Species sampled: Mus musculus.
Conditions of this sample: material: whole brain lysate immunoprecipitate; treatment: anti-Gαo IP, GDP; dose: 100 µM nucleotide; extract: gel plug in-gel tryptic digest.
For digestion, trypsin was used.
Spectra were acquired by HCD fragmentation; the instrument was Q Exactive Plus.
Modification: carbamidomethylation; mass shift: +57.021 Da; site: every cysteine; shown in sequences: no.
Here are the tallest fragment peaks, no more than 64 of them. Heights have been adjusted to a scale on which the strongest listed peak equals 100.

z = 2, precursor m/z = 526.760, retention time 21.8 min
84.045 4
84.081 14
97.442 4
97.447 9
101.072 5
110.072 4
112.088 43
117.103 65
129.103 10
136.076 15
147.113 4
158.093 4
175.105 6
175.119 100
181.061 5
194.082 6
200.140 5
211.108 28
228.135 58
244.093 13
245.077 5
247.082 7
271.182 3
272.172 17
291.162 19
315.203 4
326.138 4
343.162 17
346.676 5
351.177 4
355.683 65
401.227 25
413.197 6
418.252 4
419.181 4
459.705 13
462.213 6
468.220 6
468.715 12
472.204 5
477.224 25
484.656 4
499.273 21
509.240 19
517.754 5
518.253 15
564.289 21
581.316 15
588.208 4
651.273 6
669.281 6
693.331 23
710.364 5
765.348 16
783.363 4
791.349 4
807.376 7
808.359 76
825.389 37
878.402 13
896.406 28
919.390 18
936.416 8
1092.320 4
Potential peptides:
1. VQDEYSRR, 0.99
Modified residues: none
Chemical formula: C43H69N15O16
Backbone bonds with an ion: 6 of 7
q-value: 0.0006
Source protein: Synaptic vesicle glycoprotein 2A (Sv2a, Q9JIS5)
Protein positions: 37-44
Organism: Mus musculus
Measured neutral mass: 1051.505 Da
Marked peaks:
mz,ion
175.119,y1
808.359,y6-NH3
355.683,y5++
228.135,b2
112.088,imm. R-NH3
825.389,y6
211.108,b2-NH3
401.227,y3-NH3
477.224,y7++
693.331,y5-NH3
564.289,y4-NH3
291.162,y4++
343.162,b3
136.076,imm. Y
581.316,y4
878.402,b7
244.093,internal-QD
468.715,y7-NH3++
936.416,y7-NH3
807.376,y6-H2O
413.197,y6++
468.220,y7-H2O++
101.072,imm. Q
346.676,y5-H2O++
710.364,y5
200.140,a2
245.077,internal-DE
472.204,b4
517.754,p-H2O++
418.252,y3
84.045,imm. E-H2O
158.093,y1-NH3
326.138,b3-NH3